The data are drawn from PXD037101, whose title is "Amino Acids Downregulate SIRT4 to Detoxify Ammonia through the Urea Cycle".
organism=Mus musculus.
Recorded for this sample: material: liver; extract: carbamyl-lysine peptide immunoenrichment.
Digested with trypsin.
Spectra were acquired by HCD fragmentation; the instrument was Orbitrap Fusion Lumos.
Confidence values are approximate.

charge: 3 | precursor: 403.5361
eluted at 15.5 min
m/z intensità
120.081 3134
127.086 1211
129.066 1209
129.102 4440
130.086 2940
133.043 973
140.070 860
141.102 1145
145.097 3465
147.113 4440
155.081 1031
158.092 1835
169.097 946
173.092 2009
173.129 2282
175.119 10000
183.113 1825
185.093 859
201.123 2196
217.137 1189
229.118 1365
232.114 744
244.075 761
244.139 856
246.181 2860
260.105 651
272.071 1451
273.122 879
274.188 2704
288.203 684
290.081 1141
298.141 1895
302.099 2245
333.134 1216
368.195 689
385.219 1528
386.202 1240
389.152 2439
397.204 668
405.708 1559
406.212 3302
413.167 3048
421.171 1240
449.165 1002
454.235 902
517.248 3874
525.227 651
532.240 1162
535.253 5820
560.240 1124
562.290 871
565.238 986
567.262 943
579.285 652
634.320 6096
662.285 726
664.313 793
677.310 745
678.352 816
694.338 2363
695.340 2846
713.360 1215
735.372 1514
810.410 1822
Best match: ETAPPGSADHVK [90%]
PTMs: none
Chemical formula: C51H81N15O19
Theoretical neutral mass: 1207.5833 Da
Error: +2.6 ppm
Cleavages seen: 5 of 11
From protein: Cingulin (Cgn, P59242)
Protein positions: 292-303
Observed mass: 1207.586 Da
Peak assignments: {"b6-H2O": 535.253, "y1-H2O": 129.102, "y1": 147.113, "y1-NH3": 130.086, "y2": 246.181, "y7-H2O": 695.340, "y8": 810.410, "y8++": 405.708, "y7": 713.360, "int PGSADH": 565.238, "y9++": 454.235, "int PPGSAD": 525.227}